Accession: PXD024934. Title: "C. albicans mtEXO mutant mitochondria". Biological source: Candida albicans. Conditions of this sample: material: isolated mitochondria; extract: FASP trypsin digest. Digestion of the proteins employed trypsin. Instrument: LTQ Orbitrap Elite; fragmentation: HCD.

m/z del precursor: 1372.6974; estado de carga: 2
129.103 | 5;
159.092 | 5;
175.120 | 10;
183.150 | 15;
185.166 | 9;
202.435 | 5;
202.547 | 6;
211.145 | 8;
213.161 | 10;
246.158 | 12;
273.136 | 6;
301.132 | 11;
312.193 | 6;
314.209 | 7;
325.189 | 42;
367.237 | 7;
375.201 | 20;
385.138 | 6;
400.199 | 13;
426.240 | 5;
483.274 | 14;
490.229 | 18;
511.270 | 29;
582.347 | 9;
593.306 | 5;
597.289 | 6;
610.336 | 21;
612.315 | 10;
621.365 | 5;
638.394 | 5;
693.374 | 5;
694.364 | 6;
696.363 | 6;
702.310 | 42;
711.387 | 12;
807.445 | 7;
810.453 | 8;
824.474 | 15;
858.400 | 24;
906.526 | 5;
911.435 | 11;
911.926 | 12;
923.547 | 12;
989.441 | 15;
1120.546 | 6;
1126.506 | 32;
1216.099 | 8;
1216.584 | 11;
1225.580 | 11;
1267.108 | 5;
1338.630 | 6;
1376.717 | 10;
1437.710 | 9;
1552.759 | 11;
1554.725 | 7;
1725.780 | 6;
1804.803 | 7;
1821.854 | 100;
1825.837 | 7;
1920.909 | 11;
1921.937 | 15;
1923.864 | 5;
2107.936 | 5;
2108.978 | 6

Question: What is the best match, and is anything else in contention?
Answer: VITPINWVPGDDVLVHMGVPDDEAR - near certain, 99%

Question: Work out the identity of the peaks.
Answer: imm(W) 159.092, y1+ 175.120, int PI-CO 183.150, a2+ 185.166, int PI 211.145, b2+ 213.161, y2+ 246.158, int NW-CO 273.136, int NW 301.132, int ITP 312.193, b3+ 314.209, int PIN 325.189, y3+ 375.201, int PGDD 385.138, int NWV 400.199, int TPIN 426.240, y4+ 490.229, int PINW 511.270, int PGDDVL 597.289, int PINWV 610.336, b6-NH3+ 621.365, b6+ 638.394, y6+ 702.310, b7-NH3+ 807.445, b7+ 824.474, y8+ 858.400, y17++ 911.435, b8+ 923.547, y9+ 989.441, y10+ 1126.506, y22++ 1216.099, y11+ 1225.580, y13+ 1437.710, y14+ 1552.759, y17+ 1821.854, y18+ 1920.909